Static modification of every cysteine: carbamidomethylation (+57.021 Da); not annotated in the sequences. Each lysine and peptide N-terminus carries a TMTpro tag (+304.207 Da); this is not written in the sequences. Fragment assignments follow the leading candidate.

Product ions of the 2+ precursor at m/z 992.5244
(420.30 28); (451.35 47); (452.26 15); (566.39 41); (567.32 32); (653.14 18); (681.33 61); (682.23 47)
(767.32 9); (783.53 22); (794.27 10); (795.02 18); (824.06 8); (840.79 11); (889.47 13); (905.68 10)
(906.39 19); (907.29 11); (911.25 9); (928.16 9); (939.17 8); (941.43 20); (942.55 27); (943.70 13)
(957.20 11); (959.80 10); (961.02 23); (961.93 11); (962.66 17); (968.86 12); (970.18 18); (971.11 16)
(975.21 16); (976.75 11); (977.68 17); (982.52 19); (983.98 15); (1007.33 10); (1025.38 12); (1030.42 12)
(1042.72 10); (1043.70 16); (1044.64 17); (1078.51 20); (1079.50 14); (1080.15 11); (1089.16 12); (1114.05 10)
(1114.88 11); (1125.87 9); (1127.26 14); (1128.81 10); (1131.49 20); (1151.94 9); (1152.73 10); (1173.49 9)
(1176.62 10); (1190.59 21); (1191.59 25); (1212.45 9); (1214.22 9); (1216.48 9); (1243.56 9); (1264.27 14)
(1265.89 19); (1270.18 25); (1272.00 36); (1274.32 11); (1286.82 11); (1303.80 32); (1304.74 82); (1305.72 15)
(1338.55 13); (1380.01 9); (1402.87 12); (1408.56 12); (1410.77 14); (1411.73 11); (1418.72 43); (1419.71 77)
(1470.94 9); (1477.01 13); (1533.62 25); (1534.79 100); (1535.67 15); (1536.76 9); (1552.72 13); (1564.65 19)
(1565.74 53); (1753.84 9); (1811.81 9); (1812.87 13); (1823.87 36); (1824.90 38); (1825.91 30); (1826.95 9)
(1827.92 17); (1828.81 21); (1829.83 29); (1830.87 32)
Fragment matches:
y1 +K: 451.35
y2 +D: 566.39
y5 +FLD: 941.43
y6 +H: 1078.51
y8 +PQ: 1303.80
b1 +D: 420.30
b5: 906.39
b7 +HF: 1190.59
b9 +LD: 1418.72
b5-NH3: 889.47
b3 or y3: 681.33
y1 iso1: 452.26
b5 iso1: 907.29
y6 iso1: 1079.50
Match: DFNPQHFLDDK (99%)
PTMs: only the fixed ones
Monoisotopic mass: 1983.0347 Da
Mass error: -0.2 ppm
Share of listed intensity explained: 20%
Neutral mass: 1983.034 Da

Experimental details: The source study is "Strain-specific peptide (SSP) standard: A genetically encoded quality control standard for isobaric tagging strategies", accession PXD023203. The sample analysed here came from Mus musculus. Digest: trypsin. Note that the data were acquired on Orbitrap Eclipse with CID fragmentation. Fragments were measured at unit resolution, so match them within 0.5 m/z.